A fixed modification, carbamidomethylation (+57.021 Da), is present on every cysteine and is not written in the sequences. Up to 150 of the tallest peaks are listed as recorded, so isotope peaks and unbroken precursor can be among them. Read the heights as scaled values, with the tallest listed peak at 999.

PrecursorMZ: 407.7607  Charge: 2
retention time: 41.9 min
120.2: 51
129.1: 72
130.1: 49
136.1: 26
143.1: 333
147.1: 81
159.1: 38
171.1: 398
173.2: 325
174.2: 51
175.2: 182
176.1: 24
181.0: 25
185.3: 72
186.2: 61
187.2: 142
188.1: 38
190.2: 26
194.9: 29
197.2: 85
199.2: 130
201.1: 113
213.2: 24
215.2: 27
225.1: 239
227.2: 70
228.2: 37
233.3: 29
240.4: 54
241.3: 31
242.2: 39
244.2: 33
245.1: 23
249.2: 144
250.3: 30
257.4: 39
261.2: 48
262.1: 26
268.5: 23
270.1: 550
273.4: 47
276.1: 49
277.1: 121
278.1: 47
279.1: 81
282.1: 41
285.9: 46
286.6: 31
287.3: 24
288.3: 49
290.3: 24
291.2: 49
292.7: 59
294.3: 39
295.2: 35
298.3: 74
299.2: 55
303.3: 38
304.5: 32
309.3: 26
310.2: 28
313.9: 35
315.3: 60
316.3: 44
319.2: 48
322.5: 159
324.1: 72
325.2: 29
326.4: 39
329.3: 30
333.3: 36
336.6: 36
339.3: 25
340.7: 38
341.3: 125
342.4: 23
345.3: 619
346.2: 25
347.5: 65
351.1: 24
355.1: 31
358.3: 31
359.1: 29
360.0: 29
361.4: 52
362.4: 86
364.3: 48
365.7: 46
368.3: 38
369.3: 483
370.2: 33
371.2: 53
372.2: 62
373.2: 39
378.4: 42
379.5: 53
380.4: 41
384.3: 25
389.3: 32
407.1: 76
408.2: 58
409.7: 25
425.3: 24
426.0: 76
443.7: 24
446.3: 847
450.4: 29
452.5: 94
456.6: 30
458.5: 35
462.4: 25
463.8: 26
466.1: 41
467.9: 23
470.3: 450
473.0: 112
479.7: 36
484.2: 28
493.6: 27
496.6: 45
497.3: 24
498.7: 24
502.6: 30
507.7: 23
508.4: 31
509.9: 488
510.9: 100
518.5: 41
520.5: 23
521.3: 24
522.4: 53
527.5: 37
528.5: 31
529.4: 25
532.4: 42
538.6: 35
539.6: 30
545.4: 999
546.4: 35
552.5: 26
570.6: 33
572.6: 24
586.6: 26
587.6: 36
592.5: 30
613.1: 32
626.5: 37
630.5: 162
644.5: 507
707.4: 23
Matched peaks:
143.1,a_2
171.1,b_2
175.2,y_1
270.1,b_3
288.3,y_2
341.3,a_4
345.3,y_3
369.3,b_4
370.2,b_4 M+1
446.3,y_4
470.3,b_5
545.4,y_5
546.4,y_5 M+1
644.5,y_6
Leading candidate: GLVVTGLR
Assignment confidence: firm, 99%
Lower-ranked matches: n/a
PTMs: none
Chemical formula: C36H67N11O10
Bonds covered: 6 of 7
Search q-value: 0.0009
From protein: Chitinase domain containing 1 (CHID1, A0AC11BEU0)
Position in protein: 49-56
Organism: Ovis aries
Order not shown by the fragments: G1-L2

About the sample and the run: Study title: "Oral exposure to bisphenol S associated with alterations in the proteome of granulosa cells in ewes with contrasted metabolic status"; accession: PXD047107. Origin (species): Ovis aries. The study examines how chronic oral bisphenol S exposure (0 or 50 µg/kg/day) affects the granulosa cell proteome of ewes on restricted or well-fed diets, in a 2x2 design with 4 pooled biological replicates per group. Sample conditions: strain: Ile-de-France; material: granulosa cells from preovulatory follicles; fraction: gel band 3. Proteins were proteolysed with trypsin. The data come from LTQ Orbitrap Velos. Expect fragment mass errors of up to 0.5 m/z.